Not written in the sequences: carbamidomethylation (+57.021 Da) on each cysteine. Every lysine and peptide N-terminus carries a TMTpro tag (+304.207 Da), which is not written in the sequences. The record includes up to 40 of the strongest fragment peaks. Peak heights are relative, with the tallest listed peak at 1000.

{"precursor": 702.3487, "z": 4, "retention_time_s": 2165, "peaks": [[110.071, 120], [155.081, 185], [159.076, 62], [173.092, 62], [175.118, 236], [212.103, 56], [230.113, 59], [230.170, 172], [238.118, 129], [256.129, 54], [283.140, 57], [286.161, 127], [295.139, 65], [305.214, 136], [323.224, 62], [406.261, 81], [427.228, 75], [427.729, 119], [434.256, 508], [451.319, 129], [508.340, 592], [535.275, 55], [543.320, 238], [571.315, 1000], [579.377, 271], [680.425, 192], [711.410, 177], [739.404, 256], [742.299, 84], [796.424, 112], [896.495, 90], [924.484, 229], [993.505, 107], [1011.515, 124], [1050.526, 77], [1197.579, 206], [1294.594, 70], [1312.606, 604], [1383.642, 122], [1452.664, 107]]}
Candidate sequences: {"EHPAGGASGEDASGPGTQSETAGK": "99%"}
Modifications: only the fixed ones
Theoretical neutral mass: 2805.3662 Da
Error: -0.2 ppm
Bonds covered: 15 of 23
Protein: Nuclear mitotic apparatus protein 1 (Numa1, E9Q7G0)
Protein's organism: Mus musculus
Precursor neutral mass: 2805.366 Da
Residues the ladder does not order: P3-A4, G9-E10, S13-Q18, S19-E20
Annotation: imm. H at 110.071, int GP at 155.081, int AS at 159.076, int TA at 173.092, int GPG at 212.103, int TQ at 230.113, int PGT-H2O at 238.118, int PGT at 256.129, int PAGG at 283.140, b2++ at 286.161, cleaved tag at 305.214, a1 at 406.261, b6++ at 427.228, b1 at 434.256, y1 at 451.319, y2 at 508.340, a2 at 543.320, b2 at 571.315, y3 at 579.377, y4 at 680.425, a4 at 711.410, b4 at 739.404, b5 at 796.424, y6 at 896.495, b7 at 924.484, b8-H2O at 993.505, b8 at 1011.515, b9-H2O at 1050.526, b10 at 1197.579, b11-H2O at 1294.594, b11 at 1312.606, b12 at 1383.642, b13-H2O at 1452.664

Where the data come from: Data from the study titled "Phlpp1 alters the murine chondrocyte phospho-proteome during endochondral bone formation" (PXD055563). The sample comes from Mus musculus. Sample conditions: material: chondrocytes; extract: total protein (unenriched); fraction: 11. Digest: trypsin. Spectra were acquired on Orbitrap Fusion Lumos.